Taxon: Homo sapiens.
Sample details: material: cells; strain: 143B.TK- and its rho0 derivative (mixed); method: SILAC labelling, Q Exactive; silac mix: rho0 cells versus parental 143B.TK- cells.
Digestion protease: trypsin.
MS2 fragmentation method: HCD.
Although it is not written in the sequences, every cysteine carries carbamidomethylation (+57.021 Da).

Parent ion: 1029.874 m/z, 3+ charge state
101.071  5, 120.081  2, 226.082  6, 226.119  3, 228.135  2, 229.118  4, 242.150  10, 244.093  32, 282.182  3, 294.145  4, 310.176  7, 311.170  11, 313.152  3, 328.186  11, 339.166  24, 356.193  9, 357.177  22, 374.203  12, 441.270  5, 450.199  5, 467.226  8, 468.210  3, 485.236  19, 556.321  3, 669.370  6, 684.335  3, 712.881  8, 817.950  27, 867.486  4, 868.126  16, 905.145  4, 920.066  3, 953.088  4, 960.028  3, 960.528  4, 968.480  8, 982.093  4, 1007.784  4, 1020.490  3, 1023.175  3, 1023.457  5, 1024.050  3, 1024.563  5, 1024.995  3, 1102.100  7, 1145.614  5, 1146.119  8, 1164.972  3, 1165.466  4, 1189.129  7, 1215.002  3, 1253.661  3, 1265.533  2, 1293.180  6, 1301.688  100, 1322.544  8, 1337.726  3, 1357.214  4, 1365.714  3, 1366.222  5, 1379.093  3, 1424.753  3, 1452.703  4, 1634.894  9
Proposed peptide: ENLQPQSSGVQGQVPISPEPLQRPEMLK picked at isotope +1
Match probability: 0.90
Calculated mass: 3085.5866 Da; Intensity explained: 70%; Cleavages seen: 13 of 27; Organism: Homo sapiens; Neutral mass: 3086.600 Da (M+1 peak); Order taken from the database: E1-N2, P5-Q6, G9-V10, G12-Q13, P15-I16, P18-E19, P20-K28
Identified fragments:
101.071  5 [imm Q], 120.081  2 [n/a], 226.082  6 [b2-H2O], 226.119  3 [QP internal], 228.135  2 [NL internal], 229.118  4 [n/a], 242.150  10 [LQ internal], 244.093  32 [b2], 282.182  3 [n/a], 294.145  4 [n/a], 310.176  7 [n/a], 311.170  11 [n/a], 313.152  3 [PQS internal], 328.186  11 [n/a], 339.166  24 [b3-H2O], 356.193  9 [NLQ internal], 357.177  22 [b3], 374.203  12 [n/a], 441.270  5 [n/a], 450.199  5 [n/a], 467.226  8 [b4-H2O], 468.210  3 [b4-NH3], 485.236  19 [b4], 556.321  3 [y9²⁺], 669.370  6 [y11²⁺], 684.335  3 [n/a], 712.881  8 [y12²⁺], 817.950  27 [y14²⁺], 867.486  4 [y15²⁺], 868.126  16 [n/a], 905.145  4 [n/a], 920.066  3 [n/a], 953.088  4 [n/a], 960.028  3 [y17²⁺], 960.528  4 [y17²⁺+i], 968.480  8 [n/a], 982.093  4 [n/a], 1007.784  4 [n/a], 1020.490  3 [n/a], 1023.175  3 [n/a], 1023.457  5 [n/a], 1024.050  3 [y18²⁺], 1024.563  5 [n/a], 1024.995  3 [n/a], 1102.100  7 [y20²⁺], 1145.614  5 [y21²⁺], 1146.119  8 [y21²⁺+i], 1164.972  3 [n/a], 1165.466  4 [n/a], 1189.129  7 [y22²⁺], 1215.002  3 [n/a], 1253.661  3 [n/a], 1265.533  2 [n/a], 1293.180  6 [y24-NH3²⁺], 1301.688  100 [y24²⁺], 1322.544  8 [n/a], 1337.726  3 [y11], 1357.214  4 [y25-NH3²⁺], 1365.714  3 [y25²⁺], 1366.222  5 [y25²⁺+i], 1379.093  3 [n/a], 1424.753  3 [y12], 1452.703  4 [b14], 1634.894  9 [y14]